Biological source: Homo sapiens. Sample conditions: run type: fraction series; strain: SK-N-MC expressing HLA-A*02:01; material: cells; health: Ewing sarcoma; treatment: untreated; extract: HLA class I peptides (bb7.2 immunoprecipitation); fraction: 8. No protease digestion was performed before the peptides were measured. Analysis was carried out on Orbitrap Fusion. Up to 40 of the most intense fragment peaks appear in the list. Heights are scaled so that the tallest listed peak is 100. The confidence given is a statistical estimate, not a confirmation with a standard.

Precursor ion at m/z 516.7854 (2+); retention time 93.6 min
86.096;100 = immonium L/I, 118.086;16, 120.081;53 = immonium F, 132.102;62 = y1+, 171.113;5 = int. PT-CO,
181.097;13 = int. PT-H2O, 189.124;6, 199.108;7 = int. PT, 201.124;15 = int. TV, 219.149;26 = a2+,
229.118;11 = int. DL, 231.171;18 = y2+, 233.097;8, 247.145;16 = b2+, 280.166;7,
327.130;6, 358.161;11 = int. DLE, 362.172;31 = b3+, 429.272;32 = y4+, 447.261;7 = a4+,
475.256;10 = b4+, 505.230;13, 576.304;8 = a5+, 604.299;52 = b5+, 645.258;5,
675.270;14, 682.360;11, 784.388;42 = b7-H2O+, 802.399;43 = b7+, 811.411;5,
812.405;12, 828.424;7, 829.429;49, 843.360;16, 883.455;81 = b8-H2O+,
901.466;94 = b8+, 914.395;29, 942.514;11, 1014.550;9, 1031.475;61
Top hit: FVDLEPTVI - almost certain
Mods: none | Formula: C49H77N9O15 | Precursor mass error: +2.3 ppm | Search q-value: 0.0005 | Stretches of unproven order: F1-V2, P6-T7